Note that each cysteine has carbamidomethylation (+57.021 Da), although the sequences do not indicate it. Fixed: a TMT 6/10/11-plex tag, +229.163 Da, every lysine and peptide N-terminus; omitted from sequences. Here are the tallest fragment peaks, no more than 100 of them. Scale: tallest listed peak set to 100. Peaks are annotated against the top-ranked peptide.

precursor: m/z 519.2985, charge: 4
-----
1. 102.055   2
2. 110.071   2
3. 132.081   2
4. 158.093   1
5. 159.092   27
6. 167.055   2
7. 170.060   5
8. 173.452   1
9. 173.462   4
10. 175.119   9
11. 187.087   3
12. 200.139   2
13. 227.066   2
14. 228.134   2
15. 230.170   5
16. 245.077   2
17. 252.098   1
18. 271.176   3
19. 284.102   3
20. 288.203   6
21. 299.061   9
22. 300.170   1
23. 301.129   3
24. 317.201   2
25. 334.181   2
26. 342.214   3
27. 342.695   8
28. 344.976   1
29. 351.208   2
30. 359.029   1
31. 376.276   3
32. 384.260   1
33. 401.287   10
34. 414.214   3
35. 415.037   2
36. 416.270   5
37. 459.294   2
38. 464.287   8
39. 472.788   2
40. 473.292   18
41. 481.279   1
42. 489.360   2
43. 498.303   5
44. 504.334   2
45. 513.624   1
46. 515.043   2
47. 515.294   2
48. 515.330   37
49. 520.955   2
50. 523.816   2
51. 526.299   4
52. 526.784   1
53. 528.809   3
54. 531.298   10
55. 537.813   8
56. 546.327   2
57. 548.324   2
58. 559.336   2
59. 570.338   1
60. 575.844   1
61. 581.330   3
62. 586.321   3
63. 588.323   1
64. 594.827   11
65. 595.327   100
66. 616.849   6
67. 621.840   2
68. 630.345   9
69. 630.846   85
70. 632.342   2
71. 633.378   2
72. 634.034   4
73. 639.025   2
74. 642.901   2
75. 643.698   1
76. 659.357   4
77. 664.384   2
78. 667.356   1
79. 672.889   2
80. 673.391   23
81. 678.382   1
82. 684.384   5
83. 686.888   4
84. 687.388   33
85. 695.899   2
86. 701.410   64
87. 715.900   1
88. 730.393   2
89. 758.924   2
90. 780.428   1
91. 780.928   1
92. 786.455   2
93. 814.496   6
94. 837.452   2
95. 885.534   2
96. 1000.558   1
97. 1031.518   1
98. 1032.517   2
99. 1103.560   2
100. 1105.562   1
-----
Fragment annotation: 595.327: b7²⁺ | 630.846: b8²⁺ | 701.410: y5 | 515.330: y4 | 687.388: b9²⁺ | 159.092: immonium W | 473.292: b5²⁺ | 531.298: b3 | 401.287: y3 | 175.119: y1 | 342.695: y5-NH3²⁺ | 464.287: b5-H2O²⁺ | 537.813: b6²⁺ | 288.203: y2 | 814.496: y6 | 684.384: y5-NH3 | 416.270: b2 | 230.170: intact tag | 498.303: y4-NH3 | 659.357: internal N[Deamidated]GKE | 301.129: internal WN | 586.321: b7-H2O²⁺ | 528.809: b6-H2O²⁺ | 271.176: y2-NH3 | 414.214: internal IWN | 621.840: b8-H2O²⁺ | 885.534: y7 | 227.066: internal ED-H2O | 837.452: b11²⁺ | 245.077: internal ED | 351.208: y5²⁺ | 515.043: p-NH3⁴⁺ | 317.201: b1 | 515.294: y11³⁺ | 200.139: internal NL-CO | 228.134: internal NL | 102.055: immonium E | 780.928: b10²⁺ iso1 | 780.428: b10²⁺ | 678.382: b9-H2O²⁺ | 384.260: y3-NH3 | 158.093: y1-NH3 | 1000.558: y8 | 300.170: internal IW | 588.323: b4
Candidates:
1. SVN[Deamidated]GKEDAIWNLLR	very high, 99%
Formula: C87[13C]8H154N22[15N]2O27 | Precursor mass error: +1.2 ppm | Explained intensity: 76% | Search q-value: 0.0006 | Source protein: Lactotransferrin (LTF, P02788) | Location: 278-291 | Taxon: Homo sapiens | Precursor neutral mass: 2073.165 Da | Order taken from the database: none

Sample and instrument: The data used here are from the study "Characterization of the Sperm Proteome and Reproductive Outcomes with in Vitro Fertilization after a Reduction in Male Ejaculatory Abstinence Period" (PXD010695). The sample originates from Homo sapiens. The sample: material: sperm from semen; clinical group: normal. Digestion: trypsin. Fragmentation was carried out by HCD, with Orbitrap Fusion as the instrument.